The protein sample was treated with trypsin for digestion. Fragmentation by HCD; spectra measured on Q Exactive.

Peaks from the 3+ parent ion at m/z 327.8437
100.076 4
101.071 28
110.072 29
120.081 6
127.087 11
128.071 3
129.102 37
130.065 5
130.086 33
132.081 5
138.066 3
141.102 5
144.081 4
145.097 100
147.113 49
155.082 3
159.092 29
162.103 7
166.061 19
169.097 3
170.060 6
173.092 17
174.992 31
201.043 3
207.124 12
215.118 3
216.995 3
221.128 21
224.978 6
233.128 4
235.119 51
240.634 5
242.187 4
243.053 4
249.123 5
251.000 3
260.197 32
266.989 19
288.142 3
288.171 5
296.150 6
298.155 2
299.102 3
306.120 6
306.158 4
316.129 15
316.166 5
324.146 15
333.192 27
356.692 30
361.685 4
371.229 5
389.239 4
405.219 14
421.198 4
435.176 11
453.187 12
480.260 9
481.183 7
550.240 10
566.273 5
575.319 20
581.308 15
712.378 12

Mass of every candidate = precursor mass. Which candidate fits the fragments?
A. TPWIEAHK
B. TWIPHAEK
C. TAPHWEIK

(C)

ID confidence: firm
Annotation:
* 110.072 = immonium H
* 129.102 = y1-H2O
* 130.086 = y1-NH3
* 141.102 = AP-CO internal
* 145.097 = a2
* 147.113 = y1
* 155.082 = b2-H2O
* 159.092 = immonium W
* 169.097 = AP internal
* 173.092 = b2
* 207.124 = PH-CO internal
* 235.119 = PH internal
* 242.187 = y2-H2O
* 260.197 = y2
* 288.142 = b5-H2O^2
* 296.150 = HW-CO internal
* 306.158 = APH internal
* 316.129 = WE internal
* 324.146 = HW internal
* 356.692 = y5^2
* 371.229 = y3-H2O
* 389.239 = y3
* 405.219 = y6^2
* 421.198 = PHW internal
* 435.176 = HWE-H2O internal
* 453.187 = HWE internal
* 550.240 = PHWE internal
* 566.273 = HWEI internal
* 575.319 = y4
* 712.378 = y5